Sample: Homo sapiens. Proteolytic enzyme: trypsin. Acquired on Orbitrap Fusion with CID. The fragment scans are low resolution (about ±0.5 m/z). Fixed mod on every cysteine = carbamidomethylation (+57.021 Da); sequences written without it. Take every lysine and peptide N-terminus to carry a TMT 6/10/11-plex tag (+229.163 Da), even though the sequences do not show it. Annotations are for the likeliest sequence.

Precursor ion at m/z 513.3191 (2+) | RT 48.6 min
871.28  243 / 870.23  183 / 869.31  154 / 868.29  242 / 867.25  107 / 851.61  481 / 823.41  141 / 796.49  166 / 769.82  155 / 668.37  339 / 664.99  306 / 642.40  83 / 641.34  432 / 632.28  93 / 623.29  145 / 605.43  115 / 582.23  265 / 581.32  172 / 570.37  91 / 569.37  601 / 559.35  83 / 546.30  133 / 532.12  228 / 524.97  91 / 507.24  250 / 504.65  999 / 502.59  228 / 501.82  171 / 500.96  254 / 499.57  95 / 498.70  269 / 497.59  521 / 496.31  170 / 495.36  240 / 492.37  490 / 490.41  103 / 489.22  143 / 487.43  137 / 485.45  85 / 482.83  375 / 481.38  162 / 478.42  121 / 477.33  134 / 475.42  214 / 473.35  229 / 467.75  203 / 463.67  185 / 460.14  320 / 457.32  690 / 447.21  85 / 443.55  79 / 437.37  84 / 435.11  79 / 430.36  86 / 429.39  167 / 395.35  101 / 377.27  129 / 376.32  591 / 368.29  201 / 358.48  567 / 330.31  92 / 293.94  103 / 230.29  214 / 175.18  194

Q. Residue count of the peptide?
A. Residues: 7.

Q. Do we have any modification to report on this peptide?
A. The answer is no.

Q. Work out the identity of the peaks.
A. y1 +R 175.18; y5 569.37; y6 +V 668.37; b1 +Q 358.48; b2 +V 457.32; b4 +PS 641.34; b6 +PL 851.61; y3-NH3 368.29; a1 330.31; a2 429.39; precursor-H2O^2+ 504.65; y5 isotope 570.37; b4 isotope 642.40

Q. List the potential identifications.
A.
1. QVPSPLR (prob. 85%)
2. something unlisted (prob. 15%)

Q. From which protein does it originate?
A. Integrator complex subunit 6 (INTS6, Q9UL03), residues 596 to 602.